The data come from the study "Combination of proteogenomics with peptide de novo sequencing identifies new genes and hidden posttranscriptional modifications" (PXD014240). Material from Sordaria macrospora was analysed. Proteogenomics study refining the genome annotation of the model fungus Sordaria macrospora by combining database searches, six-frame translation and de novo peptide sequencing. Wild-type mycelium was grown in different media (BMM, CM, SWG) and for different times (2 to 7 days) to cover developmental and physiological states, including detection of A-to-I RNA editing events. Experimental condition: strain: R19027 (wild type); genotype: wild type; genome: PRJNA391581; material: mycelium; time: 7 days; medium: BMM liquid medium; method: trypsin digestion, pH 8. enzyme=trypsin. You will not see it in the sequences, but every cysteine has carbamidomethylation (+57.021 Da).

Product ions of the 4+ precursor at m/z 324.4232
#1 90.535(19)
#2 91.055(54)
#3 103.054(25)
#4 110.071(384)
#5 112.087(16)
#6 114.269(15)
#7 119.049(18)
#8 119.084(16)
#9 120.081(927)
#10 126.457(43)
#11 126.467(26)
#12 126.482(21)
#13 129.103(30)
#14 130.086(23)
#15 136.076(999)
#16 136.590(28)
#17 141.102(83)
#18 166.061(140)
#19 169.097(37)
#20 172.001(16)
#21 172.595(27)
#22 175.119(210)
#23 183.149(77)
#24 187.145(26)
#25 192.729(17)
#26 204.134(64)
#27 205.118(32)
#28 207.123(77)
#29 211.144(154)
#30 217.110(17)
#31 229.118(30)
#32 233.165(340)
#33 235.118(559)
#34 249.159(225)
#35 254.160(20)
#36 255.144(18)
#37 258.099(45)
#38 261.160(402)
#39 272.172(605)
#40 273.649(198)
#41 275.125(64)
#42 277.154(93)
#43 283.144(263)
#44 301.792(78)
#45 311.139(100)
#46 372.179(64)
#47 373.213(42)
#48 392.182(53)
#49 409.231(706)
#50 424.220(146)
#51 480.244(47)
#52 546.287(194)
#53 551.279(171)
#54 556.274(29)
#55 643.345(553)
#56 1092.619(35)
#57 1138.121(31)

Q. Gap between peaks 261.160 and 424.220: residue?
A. Gap 163.060: tyrosine (Y), residue mass 163.063.

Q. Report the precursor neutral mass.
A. 1293.664 Da, the result of (m/z minus 1.00728) times 4.

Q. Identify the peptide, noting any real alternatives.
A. LFYLDPHHPR
P(correct): 0.99

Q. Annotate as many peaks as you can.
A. immonium H = 110.071; immonium R-NH3 = 112.087; immonium F = 120.081; immonium Y = 136.076; y2^2 = 136.590; y1 = 175.119; y3^2 = 205.118; PH-CO internal = 207.123; LD internal = 229.118; a2 = 233.165; PH internal = 235.118; YL-CO internal = 249.159; y2-H2O = 254.160; y2-NH3 = 255.144; b2 = 261.160; y2 = 272.172; y4^2 = 273.649; HH internal = 275.125; YL internal = 277.154; FY-CO internal = 283.144; FY internal = 311.139; PHH internal = 372.179; YLD internal = 392.182; y3 = 409.231; b3 = 424.220; y4 = 546.287; y5 = 643.345

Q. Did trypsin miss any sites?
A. Count: 0.

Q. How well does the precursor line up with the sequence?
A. The calculated m/z is 324.4227, so the error is +1.4 ppm.

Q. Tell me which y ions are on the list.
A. y1, y2, y3, y4 and y5.

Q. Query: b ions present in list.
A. b2 and b3.